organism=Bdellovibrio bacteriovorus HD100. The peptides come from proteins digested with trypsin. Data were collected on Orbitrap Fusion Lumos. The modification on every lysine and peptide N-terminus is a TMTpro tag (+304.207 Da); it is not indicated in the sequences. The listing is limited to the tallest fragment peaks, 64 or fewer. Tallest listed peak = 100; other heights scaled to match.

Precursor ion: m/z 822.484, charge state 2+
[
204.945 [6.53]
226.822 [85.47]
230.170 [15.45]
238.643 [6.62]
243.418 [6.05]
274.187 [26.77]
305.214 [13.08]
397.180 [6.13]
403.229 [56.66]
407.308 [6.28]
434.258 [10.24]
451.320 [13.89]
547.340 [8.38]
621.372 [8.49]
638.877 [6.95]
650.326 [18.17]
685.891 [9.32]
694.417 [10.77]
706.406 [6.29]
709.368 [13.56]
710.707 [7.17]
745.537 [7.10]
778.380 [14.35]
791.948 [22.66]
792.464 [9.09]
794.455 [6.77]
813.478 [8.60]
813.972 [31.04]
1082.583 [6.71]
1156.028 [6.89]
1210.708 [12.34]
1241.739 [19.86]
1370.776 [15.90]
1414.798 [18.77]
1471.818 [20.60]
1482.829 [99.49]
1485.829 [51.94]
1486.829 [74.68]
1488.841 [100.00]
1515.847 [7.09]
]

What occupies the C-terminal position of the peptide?
Arginine (R)

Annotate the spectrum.
274.187 -> y2 +VR, 403.229 -> y3 +E, 1210.708 -> y7, 434.258 -> b1 +E, 547.340 -> b2 +L, 1241.739 -> b5 +FKD, 621.372 -> b5++, 1370.776 -> b6 +E, 685.891 -> b6++, 813.478 -> precursor-H2O++, 813.972 -> precursor-NH3++, 305.214 -> intact tag

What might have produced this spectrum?
ELFKDEVR
Probability correct: 95%

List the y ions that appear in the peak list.
y2, y3 and y7.

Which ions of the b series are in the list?
b1, b2, b5 and b6.

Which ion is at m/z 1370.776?
The signal at m/z 1370.776 is annotated b6: the first 6 residues (ELFKDE), charge 1+.